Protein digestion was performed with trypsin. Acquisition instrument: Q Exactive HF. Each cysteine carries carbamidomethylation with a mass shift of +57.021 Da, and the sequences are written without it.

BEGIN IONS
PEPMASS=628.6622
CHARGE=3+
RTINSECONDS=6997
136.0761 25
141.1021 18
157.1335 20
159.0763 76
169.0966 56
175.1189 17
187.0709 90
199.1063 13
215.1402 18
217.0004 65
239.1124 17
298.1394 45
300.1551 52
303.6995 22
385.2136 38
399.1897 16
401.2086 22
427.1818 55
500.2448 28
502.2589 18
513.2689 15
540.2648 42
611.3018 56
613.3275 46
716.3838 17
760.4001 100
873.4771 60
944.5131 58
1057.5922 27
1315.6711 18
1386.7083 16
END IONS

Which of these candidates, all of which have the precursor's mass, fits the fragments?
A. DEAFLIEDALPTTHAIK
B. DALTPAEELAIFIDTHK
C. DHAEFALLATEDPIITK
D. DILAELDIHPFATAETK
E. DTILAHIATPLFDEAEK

B, i.e. DALTPAEELAIFIDTHK.

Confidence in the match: secure, 99%
Peak assignments: 385.21 y3, 500.24 y4, 613.33 y5, 760.40 y6, 873.48 y7, 944.51 y8, 1057.59 y9, 1315.67 y11, 1386.71 y12, 187.07 b2, 300.16 b3, 401.21 b4, 159.08 a2, 141.10 internal PA-CO, 169.10 internal PA, 199.11 internal TP, 239.11 internal TH, 298.14 internal PAE, 427.18 internal PAEE, 540.26 internal PAEEL, 611.30 internal PAEELA